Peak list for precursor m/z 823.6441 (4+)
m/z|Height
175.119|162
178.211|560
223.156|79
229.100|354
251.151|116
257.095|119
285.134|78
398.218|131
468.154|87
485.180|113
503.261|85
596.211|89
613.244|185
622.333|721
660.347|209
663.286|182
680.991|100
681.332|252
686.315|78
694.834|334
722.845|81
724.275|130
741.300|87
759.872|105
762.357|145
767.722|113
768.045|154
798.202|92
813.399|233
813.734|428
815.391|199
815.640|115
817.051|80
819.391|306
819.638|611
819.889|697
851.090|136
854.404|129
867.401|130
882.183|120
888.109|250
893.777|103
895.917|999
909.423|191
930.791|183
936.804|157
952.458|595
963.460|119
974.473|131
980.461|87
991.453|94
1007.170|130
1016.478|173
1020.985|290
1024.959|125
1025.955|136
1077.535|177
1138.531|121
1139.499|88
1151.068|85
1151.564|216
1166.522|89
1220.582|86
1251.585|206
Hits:
* C(+39.99)LNNQQLHFLHIGSC(+57.02)QDGRQLEWGLER 0.75
* something unlisted 0.25
Observed mass: 3290.547 Da
Marked peaks: [(175.12, "y1"), (223.16, "int LH-CO"), (229.10, "a2"), (251.15, "int LH"), (257.10, "b2"), (285.13, "int HF"), (398.22, "int LHF"), (468.15, "b4-NH3"), (485.18, "b4"), (596.21, "b5-NH3"), (613.24, "b5"), (622.33, "y10 2+"), (660.35, "y5"), (680.99, "y17 3+"), (686.32, "b11-NH3 2+"), (694.83, "b11 2+"), (724.28, "b6-NH3"), (741.30, "b6"), (767.72, "y19 3+"), (813.40, "y20 3+"), (813.73, "y20 3+ M+1"), (815.39, "y13-NH3 2+"), (819.39, "precursor-NH3 4+"), (819.64, "precursor-NH3 4+ M+1"), (819.89, "precursor-NH3 4+ M+2"), (851.09, "y21 3+"), (867.40, "y14 2+"), (893.78, "y22 3+"), (895.92, "y15 2+"), (952.46, "y16 2+"), (974.47, "y24 3+"), (991.45, "b8"), (1020.99, "y17 2+"), (1024.96, "b17 2+"), (1077.54, "y18 2+"), (1138.53, "b9"), (1151.07, "y19 2+"), (1151.56, "y19 2+ M+1"), (1251.59, "b10")]

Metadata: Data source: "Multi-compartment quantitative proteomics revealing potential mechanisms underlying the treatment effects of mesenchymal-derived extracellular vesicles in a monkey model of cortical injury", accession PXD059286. The origin of the sample is Macaca mulatta. Sample conditions: material: depleted plasma; health: cortical injury of primary motor cortex; time: 14 days after injury (before second infusion). Enzyme used for proteolysis: trypsin. How were the spectra acquired? On Orbitrap Fusion Lumos, using HCD.